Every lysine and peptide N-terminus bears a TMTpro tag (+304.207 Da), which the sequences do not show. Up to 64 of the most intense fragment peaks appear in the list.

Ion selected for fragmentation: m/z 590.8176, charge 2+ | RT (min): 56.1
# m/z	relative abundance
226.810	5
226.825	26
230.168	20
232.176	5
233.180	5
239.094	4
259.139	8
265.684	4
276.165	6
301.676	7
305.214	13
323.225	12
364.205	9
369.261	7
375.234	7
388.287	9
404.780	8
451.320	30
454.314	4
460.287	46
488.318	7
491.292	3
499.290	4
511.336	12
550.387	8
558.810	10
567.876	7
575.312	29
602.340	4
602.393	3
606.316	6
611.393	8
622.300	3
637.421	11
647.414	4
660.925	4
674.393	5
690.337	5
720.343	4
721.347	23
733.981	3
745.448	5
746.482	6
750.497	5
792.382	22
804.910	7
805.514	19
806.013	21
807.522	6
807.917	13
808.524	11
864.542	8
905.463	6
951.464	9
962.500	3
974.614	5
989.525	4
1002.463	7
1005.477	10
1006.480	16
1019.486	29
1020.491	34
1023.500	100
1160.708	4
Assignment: WDDAITR
Estimated probability: 0.98
Modified residues: only the fixed ones; Elemental formula: C46[13C]7H82N12[15N]2O16; Precursor error: -0.2 ppm; Bonds covered: 5 of 6; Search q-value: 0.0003; Source protein: Phosphatidate phosphatase APP1 catalytic domain-containing protein (Bd1959, Q6MLP8); Organism: Bdellovibrio bacteriovorus
Explained peaks: 460.287 = y4, 575.312 = y5, 721.347 = b3, 792.382 = b4, 305.214 = intact tag, 259.139 = y2-NH3, 276.165 = y2, 905.463 = b5, 606.316 = b2, 690.337 = y6, 491.292 = b1

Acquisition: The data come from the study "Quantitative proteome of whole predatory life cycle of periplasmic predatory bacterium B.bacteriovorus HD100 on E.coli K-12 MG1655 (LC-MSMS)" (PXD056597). The sample was prepared from Bdellovibrio bacteriovorus HD100. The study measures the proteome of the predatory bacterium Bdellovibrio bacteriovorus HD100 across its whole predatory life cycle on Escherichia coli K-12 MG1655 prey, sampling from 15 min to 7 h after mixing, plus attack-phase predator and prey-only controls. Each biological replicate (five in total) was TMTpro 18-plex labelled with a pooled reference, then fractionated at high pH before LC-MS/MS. The sample: strain: HD100 and K-12 MG1655; material: cell pellet; genotype: wild type; medium: Ca/HEPES buffer. The peptides come from proteins digested with trypsin. Mass spectrometer: Orbitrap Fusion Lumos.